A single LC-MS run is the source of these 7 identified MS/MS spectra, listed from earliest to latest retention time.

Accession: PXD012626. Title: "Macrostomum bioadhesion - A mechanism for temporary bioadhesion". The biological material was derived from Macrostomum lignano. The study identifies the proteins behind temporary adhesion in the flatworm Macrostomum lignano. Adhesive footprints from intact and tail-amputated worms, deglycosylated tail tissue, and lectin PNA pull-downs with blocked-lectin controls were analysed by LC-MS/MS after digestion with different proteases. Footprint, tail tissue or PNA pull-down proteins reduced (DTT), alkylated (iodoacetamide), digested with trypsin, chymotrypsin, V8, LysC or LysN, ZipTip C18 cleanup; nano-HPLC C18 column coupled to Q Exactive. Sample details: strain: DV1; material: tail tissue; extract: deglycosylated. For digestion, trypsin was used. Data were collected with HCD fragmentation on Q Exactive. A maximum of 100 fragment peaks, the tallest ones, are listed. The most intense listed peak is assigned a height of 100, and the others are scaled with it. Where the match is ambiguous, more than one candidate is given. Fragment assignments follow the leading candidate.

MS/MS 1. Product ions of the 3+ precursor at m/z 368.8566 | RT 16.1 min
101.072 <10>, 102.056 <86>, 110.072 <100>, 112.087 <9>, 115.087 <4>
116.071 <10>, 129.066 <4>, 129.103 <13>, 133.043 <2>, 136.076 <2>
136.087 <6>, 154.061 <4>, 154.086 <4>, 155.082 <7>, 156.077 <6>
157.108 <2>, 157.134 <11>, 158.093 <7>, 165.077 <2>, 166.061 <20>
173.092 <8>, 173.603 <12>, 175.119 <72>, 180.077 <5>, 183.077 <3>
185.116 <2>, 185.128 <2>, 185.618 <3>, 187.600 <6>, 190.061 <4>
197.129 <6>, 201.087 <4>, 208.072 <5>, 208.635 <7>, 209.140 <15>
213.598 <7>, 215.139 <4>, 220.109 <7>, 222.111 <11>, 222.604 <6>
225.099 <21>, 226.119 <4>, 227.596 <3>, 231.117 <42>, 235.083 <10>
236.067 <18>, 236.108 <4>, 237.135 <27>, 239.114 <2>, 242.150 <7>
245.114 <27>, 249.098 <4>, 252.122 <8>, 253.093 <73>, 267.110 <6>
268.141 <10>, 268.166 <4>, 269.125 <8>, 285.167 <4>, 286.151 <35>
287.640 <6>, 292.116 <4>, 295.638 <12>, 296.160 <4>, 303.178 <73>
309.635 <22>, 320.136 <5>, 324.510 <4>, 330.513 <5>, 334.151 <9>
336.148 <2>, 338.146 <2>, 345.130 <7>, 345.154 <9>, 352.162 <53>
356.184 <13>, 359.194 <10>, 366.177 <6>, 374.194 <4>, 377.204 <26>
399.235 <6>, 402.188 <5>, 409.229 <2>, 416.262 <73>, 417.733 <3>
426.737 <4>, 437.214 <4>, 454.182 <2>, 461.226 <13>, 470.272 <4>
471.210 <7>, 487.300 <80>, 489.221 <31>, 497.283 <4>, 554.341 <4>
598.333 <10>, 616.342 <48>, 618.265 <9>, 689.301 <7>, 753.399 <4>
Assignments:
175.119  y1 +R
303.178  y2 +Q
416.262  y3 +I
208.635  y3++
487.300  y4 +A
616.342  y5 +E
753.399  y6 +H
377.204  y6++
426.737  y7++ +V
330.513  y8+++ +H
253.093  b2 +DH
352.162  b3 +V
489.221  b4 +H
245.114  b4++
618.265  b5 +E
309.635  b5++
689.301  b6 +A
345.154  b6++
157.108  y1-H2O
158.093  y1-NH3
285.167  y2-H2O
286.151  y2-NH3
399.235  y3-NH3
470.272  y4-NH3
598.333  y5-H2O
417.733  y7-H2O++
235.083  b2-H2O
334.151  b3-H2O
471.210  b4-H2O
236.108  b4-H2O++
336.148  b6-H2O++
225.099  a2
461.226  a4
157.134  int. AI-CO
173.092  int. EA-CO
183.077  int. EA-H2O
185.128  int. AI
201.087  int. EA
209.140  int. HV-CO
237.135  int. HV
239.114  int. HE-CO
242.150  int. IQ
249.098  int. HE-H2O
267.110  int. HE
320.136  int. HEA-H2O
338.146  int. HEA
366.177  int. VHE
374.194  int. HVH
437.214  int. VHEA
101.072  imm Q
102.056  imm E
110.072  imm H
112.087  imm R-NH3
Proposed peptide: DHVHEAIQR, 0.99
Calculated monoisotopic mass: 1103.5472 Da
Precursor error: +0.7 ppm

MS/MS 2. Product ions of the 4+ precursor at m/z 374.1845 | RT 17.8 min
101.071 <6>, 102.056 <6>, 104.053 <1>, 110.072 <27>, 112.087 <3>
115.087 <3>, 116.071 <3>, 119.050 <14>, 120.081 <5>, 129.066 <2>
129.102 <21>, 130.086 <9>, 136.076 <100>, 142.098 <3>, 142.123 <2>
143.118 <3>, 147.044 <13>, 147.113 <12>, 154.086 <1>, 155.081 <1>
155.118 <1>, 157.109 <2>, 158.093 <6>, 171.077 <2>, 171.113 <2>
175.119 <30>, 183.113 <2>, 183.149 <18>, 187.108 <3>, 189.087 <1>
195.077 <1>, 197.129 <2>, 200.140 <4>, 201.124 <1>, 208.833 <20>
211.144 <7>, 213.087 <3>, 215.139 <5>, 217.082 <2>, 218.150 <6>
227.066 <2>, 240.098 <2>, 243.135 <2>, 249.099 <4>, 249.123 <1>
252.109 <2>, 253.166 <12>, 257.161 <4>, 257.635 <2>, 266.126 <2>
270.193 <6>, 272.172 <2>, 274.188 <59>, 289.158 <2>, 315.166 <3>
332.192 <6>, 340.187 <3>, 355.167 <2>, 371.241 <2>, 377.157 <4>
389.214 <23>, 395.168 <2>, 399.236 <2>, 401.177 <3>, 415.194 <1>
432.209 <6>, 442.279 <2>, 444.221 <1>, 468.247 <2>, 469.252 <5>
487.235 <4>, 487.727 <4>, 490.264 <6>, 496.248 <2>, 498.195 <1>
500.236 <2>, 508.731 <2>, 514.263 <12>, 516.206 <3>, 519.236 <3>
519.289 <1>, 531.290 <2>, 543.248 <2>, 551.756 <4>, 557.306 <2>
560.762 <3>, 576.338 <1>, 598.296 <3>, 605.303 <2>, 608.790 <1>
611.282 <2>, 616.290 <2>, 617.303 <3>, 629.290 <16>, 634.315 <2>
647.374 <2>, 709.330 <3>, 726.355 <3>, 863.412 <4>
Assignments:
147.113  y1 +K
218.150  y2 +A
332.192  y3 +N
469.252  y4 +H
598.296  y5 +E
726.355  y6 +Q
863.412  y7 +H
432.209  y7++
560.762  y9++ +EQ
617.303  y10++ +L
444.221  y11+++ +P
129.102  y1-H2O
130.086  y1-NH3
200.140  y2-H2O
201.124  y2-NH3
315.166  y3-NH3
709.330  y6-NH3
355.167  y6-NH3++
487.235  y8-H2O++
487.727  y8-NH3++
551.756  y9-H2O++
608.790  y10-NH3++
340.187  int. PLE
377.157  int. EQH-H2O
395.168  int. EQH
468.247  int. PLEQ
605.303  int. PLEQH
101.071  imm Q
102.056  imm E
110.072  imm H
136.076  imm Y
Proposed peptide: YPLEQHQEHNAK, 0.99
Calculated monoisotopic mass: 1492.7059 Da
Precursor error: +2.0 ppm

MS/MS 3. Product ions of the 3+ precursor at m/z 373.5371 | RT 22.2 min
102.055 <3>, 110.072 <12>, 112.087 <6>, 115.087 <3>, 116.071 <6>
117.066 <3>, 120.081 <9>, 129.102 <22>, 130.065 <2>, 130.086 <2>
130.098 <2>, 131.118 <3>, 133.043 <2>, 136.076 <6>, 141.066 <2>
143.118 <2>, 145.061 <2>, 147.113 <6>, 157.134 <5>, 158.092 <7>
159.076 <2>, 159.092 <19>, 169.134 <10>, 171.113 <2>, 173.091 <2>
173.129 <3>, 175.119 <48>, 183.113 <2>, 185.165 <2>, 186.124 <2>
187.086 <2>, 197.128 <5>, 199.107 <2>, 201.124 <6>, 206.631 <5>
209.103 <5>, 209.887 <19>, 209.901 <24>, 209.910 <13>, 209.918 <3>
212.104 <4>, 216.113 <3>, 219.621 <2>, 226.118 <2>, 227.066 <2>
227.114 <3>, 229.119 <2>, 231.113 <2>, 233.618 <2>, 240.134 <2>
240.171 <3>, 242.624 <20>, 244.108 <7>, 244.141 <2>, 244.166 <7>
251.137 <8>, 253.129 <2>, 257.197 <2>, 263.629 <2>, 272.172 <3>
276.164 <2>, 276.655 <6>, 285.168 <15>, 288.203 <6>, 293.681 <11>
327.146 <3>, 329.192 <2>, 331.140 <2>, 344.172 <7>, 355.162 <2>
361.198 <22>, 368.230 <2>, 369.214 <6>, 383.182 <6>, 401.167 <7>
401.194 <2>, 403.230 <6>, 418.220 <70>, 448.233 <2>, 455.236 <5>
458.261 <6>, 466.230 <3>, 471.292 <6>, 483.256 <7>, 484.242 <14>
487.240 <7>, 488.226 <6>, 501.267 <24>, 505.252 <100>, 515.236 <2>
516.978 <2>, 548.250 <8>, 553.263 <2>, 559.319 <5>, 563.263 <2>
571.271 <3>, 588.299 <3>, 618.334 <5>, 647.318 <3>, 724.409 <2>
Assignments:
175.119  y1 +R
361.198  y2 +W
418.220  y3 +G
505.252  y4 +S
253.129  y4++
618.334  y5 +I
257.197  b2 +KK
129.102  b2++
501.267  b4 +ED
251.137  b4++
158.092  y1-NH3
344.172  y2-NH3
401.194  y3-NH3
487.240  y4-H2O
488.226  y4-NH3
240.171  b2-NH3
368.230  b3-H2O
369.214  b3-NH3
483.256  b4-H2O
484.242  b4-NH3
242.624  b4-NH3++
117.066  int. SG-CO
145.061  int. SG
173.129  int. IS-CO
183.113  int. IS-H2O
201.124  int. IS
216.113  int. GW-CO
229.119  int. DI
244.108  int. GW
331.140  int. SGW
102.055  imm E
112.087  imm R-NH3
159.092  imm W
Proposed peptide: KKEDISGWR, 0.99
Calculated monoisotopic mass: 1117.5880 Da
Precursor error: +1.3 ppm

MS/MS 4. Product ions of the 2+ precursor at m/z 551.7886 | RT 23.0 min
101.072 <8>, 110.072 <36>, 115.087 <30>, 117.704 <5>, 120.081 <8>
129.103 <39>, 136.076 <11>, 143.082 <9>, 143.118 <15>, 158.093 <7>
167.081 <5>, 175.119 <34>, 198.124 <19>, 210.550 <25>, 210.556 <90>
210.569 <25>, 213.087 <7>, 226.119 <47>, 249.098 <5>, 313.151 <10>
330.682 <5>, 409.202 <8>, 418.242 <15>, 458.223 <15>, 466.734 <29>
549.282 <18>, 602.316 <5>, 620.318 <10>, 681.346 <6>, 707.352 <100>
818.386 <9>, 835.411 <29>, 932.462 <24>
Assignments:
175.119  y1 +R
418.242  y4 +AAT
549.282  y5 +M
620.318  y6 +A
707.352  y7 +S
835.411  y8 +Q
932.462  y9 +P
466.734  y9++
158.093  y1-NH3
818.386  y8-NH3
409.202  y8-H2O++
458.223  y9-NH3++
143.118  a2
115.087  int. AA-CO
143.082  int. AA
198.124  int. PQ-CO
226.119  int. PQ
313.151  int. PQS
101.072  imm Q
Proposed peptide: VAPQSAMAATR, 0.99
Calculated monoisotopic mass: 1101.5601 Da
Precursor error: +2.3 ppm

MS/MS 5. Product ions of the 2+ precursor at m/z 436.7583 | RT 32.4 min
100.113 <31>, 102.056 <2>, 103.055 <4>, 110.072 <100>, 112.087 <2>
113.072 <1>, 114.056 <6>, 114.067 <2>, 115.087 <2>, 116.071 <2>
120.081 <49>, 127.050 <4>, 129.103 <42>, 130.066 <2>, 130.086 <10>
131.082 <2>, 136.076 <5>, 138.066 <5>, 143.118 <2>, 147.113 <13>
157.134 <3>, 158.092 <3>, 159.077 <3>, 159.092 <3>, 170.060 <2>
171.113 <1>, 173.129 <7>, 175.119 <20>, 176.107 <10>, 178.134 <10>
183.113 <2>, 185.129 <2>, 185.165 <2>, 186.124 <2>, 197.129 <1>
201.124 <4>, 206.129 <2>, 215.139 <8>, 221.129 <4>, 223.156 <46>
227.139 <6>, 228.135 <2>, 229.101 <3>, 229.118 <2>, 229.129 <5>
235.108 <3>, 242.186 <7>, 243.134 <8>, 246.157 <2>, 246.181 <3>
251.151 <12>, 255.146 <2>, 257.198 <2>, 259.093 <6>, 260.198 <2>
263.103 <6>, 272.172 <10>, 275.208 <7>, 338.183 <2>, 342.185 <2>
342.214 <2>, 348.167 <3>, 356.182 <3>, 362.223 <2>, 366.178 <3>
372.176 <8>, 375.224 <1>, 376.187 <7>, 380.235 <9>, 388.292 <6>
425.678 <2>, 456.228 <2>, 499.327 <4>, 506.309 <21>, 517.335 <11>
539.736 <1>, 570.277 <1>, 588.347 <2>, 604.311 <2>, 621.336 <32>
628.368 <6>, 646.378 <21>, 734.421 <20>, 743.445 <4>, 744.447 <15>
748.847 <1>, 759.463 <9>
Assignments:
147.113  y1 +K
275.208  y2 +K
388.292  y3 +L
517.335  y4 +E
646.378  y5 +E
759.463  y6 +L
380.235  y6++
114.056  b1 +[Acetyl]-A
227.139  b2 +L
356.182  b3 +E
129.103  y1-H2O
130.086  y1-NH3
257.198  y2-H2O
499.327  y4-H2O
628.368  y5-H2O
102.056  imm E
Proposed peptide: [Acetyl]-ALEELKK, 0.99
Calculated monoisotopic mass: 871.5015 Da
Precursor error: +0.6 ppm

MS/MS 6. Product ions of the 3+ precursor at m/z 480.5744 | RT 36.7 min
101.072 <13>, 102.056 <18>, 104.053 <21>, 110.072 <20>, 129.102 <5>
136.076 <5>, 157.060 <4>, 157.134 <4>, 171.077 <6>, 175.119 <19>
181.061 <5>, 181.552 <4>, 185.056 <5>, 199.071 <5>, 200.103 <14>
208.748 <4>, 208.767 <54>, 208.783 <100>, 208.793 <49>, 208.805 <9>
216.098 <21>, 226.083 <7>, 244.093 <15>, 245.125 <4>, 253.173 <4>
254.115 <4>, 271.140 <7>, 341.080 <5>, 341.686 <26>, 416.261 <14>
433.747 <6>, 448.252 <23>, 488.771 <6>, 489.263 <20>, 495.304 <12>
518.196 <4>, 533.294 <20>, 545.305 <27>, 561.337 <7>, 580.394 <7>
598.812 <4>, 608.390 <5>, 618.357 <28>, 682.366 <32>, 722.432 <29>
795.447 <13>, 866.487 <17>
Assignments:
175.119  y1 +R
416.261  y3 +IQ
545.305  y4 +E
682.366  y5 +H
341.686  y5++
795.447  y6 +L
866.487  y7 +A
433.747  y7++
533.294  y9++ +AQ
598.812  y10++ +M
244.093  b2 +NE
488.771  y8-H2O++
489.263  y8-NH3++
226.083  b2-H2O
216.098  a2
271.140  int. AQA
101.072  imm Q
102.056  imm E
104.053  imm M
110.072  imm H
Proposed peptide: NEMAQALHEIQR, 0.99
Calculated monoisotopic mass: 1438.6987 Da
Precursor error: +1.9 ppm

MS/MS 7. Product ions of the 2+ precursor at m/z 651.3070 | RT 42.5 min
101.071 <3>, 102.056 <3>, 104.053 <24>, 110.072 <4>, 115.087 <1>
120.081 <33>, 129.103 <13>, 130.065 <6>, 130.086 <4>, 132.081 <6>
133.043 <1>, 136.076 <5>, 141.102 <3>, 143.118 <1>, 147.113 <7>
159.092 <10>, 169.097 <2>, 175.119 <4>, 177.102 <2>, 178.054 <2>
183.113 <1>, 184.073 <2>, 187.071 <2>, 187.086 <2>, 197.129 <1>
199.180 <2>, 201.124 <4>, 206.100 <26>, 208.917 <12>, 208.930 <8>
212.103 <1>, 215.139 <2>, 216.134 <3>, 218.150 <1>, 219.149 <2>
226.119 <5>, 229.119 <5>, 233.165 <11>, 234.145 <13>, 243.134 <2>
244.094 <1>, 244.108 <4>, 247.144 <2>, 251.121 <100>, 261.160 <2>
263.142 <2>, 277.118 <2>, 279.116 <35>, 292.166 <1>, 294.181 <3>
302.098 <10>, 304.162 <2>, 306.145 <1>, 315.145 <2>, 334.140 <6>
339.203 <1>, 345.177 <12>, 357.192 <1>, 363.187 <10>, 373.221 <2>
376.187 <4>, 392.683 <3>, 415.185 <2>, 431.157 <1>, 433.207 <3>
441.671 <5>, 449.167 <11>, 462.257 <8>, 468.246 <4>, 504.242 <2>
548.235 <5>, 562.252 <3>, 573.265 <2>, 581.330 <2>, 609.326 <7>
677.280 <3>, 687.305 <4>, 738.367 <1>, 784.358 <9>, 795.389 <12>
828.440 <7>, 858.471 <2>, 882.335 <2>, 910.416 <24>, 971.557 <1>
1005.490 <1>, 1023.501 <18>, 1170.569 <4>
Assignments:
147.113  y1 +K
234.145  y2 +S
363.187  y3 +E
462.257  y4 +V
609.326  y5 +F
738.367  y6 +E
795.389  y7 +G
910.416  y8 +D
1023.501  y9 +I
1170.569  y10 +F
279.116  b2 +MF
129.103  y1-H2O
130.086  y1-NH3
216.134  y2-H2O
345.177  y3-H2O
1005.490  y9-H2O
251.121  a2
187.071  int. GE
201.124  int. ID-CO
219.149  int. FV-CO
229.119  int. ID
233.165  int. FI-CO
247.144  int. FV
261.160  int. FI
277.118  int. EF
302.098  int. DGE
334.140  int. GEF
376.187  int. FID
415.185  int. IDGE
433.207  int. FIDG
449.167  int. DGEF
102.056  imm E
104.053  imm M
120.081  imm F
Proposed peptide: MFIDGEFVESK, 0.99
Calculated monoisotopic mass: 1300.6009 Da
Precursor error: -1.1 ppm